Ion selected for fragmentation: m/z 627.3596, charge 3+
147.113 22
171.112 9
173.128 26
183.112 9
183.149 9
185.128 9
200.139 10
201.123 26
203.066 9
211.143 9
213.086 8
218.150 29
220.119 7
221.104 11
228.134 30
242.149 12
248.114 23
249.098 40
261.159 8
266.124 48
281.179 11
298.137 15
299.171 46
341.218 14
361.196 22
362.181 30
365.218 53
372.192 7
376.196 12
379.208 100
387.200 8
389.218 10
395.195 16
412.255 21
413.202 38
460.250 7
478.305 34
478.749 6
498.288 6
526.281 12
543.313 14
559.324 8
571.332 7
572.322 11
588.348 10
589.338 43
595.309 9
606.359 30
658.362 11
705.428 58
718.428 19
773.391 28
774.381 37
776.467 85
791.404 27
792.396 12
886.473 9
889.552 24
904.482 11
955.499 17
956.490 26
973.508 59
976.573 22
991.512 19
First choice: QHLPLSDLSLAVQLFAK - 0.99
Modified residues: none | Monoisotopic mass: 1879.0567 Da | Error: +0.1 ppm | Cleavages seen: 13 of 16 | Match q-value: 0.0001 | Taxon: Homo sapiens | Measured neutral mass: 1879.057 Da | Residues the ladder does not order: Q1-H2, P4-L5, S6-D7
Marked peaks: 147.113 is y1 +K; 218.150 is y2 +A; 365.218 is y3 +F; 183.112 is y3++; 478.305 is y4 +L; 606.359 is y5 +Q; 705.428 is y6 +V; 776.467 is y7 +A; 889.552 is y8 +L; 976.573 is y9 +S; 266.124 is b2 +QH; 379.208 is b3 +L; 589.338 is b5 +PL; 791.404 is b7 +SD; 904.482 is b8 +L; 991.512 is b9 +S; 200.139 is y2-H2O; 201.123 is y2-NH3; 248.114 is b2-H2O; 249.098 is b2-NH3; 361.196 is b3-H2O; 362.181 is b3-NH3; 571.332 is b5-H2O; 572.322 is b5-NH3; 658.362 is b6-H2O; 773.391 is b7-H2O; 774.381 is b7-NH3; 387.200 is b7-H2O++; 886.473 is b8-H2O; 973.508 is b9-H2O; 171.112 is internal AV; 183.149 is internal LP-CO; 185.128 is internal LA; 203.066 is internal SD; 211.143 is internal LP; 228.134 is internal VQ; 242.149 is internal QL; 261.159 is internal LF; 299.171 is internal AVQ; 341.218 is internal VQL; 389.218 is internal QLF; 412.255 is internal LAVQ; 413.202 is internal PLSD

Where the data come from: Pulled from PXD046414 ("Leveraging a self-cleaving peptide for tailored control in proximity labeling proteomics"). Sample: Homo sapiens. Recorded for this sample: material: cells; extract: streptavidin pull-down of biotinylated proteins. The peptides come from proteins digested with trypsin. Spectra were acquired on Q Exactive HF. Charge deconvolution was applied to those fragments whose charge was readable.